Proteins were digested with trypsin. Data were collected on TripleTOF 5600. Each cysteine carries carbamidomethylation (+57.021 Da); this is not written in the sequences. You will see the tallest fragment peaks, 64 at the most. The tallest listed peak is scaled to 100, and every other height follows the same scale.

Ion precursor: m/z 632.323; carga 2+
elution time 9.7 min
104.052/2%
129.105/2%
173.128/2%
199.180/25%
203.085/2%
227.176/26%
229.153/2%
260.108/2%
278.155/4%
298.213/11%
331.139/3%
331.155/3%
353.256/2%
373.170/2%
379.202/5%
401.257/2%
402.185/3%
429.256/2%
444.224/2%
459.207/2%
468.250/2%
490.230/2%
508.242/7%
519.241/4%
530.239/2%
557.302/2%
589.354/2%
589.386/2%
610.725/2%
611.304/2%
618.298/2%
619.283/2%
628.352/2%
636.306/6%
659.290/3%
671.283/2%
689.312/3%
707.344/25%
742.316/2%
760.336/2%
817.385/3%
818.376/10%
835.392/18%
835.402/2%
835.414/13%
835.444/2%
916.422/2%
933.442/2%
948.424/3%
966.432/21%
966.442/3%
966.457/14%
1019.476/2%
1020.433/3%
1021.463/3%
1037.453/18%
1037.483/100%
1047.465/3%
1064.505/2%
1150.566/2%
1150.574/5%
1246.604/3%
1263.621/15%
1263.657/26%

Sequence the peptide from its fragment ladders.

Precursor m/z 632.323, charge 2+, neutral mass 1262.631 Da.

y-ion ladder, read starting at the C-terminus, from H2O plus a proton (19.018):
y2 278.155: +259.137 = a gap that could be K + M
y3 379.202: +101.047 = T
y4 508.242: +129.040 = E
y5 636.306: +128.064 = Q
y6 707.344: +71.038 = A
y7 835.402: +128.058 = Q
y8 966.442: +131.040 = M
y9 1037.483: +71.041 = A
y10 1150.566: +113.083 = L/I
What remains between the final y ion and the whole peptide (MH+)? 113.07 = L/I

b ions, from the N-terminus, starting at a proton (1.007):
b2 227.176: +226.169 = maybe L/I + L/I
b3 298.213: +71.037 = A
b4 429.256: +131.043 = M
b6 628.352: +199.096 = a gap that could be A + Q

So far the sequence reads LLAMQAQET<gap 259.137>, with masses in place of the unread parts. Any L could be I.

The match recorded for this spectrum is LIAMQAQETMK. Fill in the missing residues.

- MK: calculated 259.135, observed 259.137
Total: 1262.636 Da calculated, 1262.631 Da from the precursor.

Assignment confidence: 99%
Ions assigned: 104.052 is immonium M, 199.180 is a2, 203.085 is int AM, 227.176 is b2, 260.108 is int MQ, 278.155 is y2, 298.213 is b3, 379.202 is y3, 401.257 is a4, 402.185 is int AMQA, 429.256 is b4, 459.207 is int MQAQ, 490.230 is y4-H2O, 508.242 is y4, 519.241 is y9^2, 618.298 is y5-H2O, 619.283 is y5-NH3, 628.352 is b6, 636.306 is y5, 707.344 is y6, 817.385 is y7-H2O, 818.376 is y7-NH3, 835.402 is y7, 948.424 is y8-H2O, 966.442 is y8, 1019.476 is y9-H2O, 1037.483 is y9, 1150.566 is y10, 1263.657 is p